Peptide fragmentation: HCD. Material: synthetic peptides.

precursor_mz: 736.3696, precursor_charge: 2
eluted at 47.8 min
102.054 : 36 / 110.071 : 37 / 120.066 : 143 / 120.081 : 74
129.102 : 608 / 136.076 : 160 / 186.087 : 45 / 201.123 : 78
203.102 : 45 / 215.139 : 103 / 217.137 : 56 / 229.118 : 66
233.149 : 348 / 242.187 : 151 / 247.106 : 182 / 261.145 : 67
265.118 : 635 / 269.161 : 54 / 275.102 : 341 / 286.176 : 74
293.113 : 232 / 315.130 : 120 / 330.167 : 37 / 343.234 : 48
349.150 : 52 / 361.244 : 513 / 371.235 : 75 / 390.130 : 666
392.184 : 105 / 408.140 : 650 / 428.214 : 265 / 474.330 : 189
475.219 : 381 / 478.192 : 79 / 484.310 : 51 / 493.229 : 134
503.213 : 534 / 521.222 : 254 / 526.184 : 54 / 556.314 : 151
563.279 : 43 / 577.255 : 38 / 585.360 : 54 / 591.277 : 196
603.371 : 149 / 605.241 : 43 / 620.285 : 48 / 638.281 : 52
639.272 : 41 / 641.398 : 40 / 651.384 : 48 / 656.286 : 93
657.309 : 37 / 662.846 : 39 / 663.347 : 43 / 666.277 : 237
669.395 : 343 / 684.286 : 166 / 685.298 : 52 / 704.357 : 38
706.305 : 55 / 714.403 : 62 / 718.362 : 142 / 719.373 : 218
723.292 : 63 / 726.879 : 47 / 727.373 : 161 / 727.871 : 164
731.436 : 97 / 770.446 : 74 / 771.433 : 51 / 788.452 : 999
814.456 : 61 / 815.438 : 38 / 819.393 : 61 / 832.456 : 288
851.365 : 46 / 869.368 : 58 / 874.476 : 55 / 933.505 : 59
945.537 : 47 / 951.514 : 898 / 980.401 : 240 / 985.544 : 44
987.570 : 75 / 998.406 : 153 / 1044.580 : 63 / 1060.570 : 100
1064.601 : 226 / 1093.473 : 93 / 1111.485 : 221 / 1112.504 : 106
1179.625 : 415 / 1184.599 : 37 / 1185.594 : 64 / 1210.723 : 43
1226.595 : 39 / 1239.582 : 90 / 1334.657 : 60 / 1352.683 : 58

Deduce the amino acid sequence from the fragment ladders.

With m/z 736.3696 and charge 2+, the precursor has a neutral mass of 1470.725 Da.

Series: y; read from: C-terminus; start: water plus a proton (19.018):
y1 120.066: +101.048 = T
y2 233.149: +113.083 = L/I
y3 361.244: +128.095 = K
y4 474.330: +113.086 = L/I
y5 603.371: +129.041 = E
y6 731.436: +128.065 = Q
y7 788.452: +57.016 = G
y8 951.514: +163.062 = Y
y9 1064.601: +113.087 = L/I
y10 1179.625: +115.024 = D
Taking the last y ion from MH+ leaves 292.11 = a gap that fits E + Y (order open)

Start at 1.007 (a proton) and follow the b series from the N-terminus:
b2 293.113: +292.106 = a gap that fits E + Y (order open)
b3 408.140: +115.027 = D
b4 521.222: +113.082 = L/I
b5 684.286: +163.064 = Y
b7 869.368: +185.082 = a gap that fits A + N, or G + Q (order open)
b8 998.406: +129.038 = E
b9 1111.485: +113.079 = L/I
b10 1239.582: +128.097 = K
b11 1352.683: +113.101 = L/I
What remains between the final b ion and the whole peptide (MH+, less water)? 101.04 = T

That gives {292.106}DLYGQELKLT; these steps do not settle the rest. Leu and Ile weigh the same, so both are written L.

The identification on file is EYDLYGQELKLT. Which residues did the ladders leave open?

- EY: calculated 292.106, observed 292.106
Its calculated mass is 1470.724 Da, and the precursor gives 1470.725.

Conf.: near certain, 99%
Peak assignments: 102.054 a1, 120.066 y1, 136.076 immonium Y, 186.087 internal GQ, 201.123 internal DL-28, 215.139 y2-18, 229.118 internal DL, 233.149 y2, 242.187 internal LK, 265.118 a2, 275.102 b2-18, 293.113 b2, 315.130 internal GQE, 343.234 y3-18, 349.150 internal YGQ, 361.244 y3, 390.130 b3-18, 392.184 internal YDL, 408.140 b3, 428.214 internal GQEL, 474.330 y4, 478.192 internal YGQE, 484.310 internal ELKL, 493.229 a4, 503.213 b4-18, 521.222 b4, 585.360 y5-18, 603.371 y5, 662.846 y11-18^2+, 663.347 y11-18^2+ isotope, 666.277 b5-18, 684.286 b5, 714.403 y6-17, 723.292 b6-18, 731.436 y6, 770.446 y7-18, 771.433 y7-17, 788.452 y7, 851.365 b7-18, 869.368 b7, 933.505 y8-18, 951.514 y8, 980.401 b8-18, 998.406 b8, 1064.601 y9, 1093.473 b9-18, 1111.485 b9, 1179.625 y10, 1239.582 b10, 1334.657 b11-18, 1352.683 b11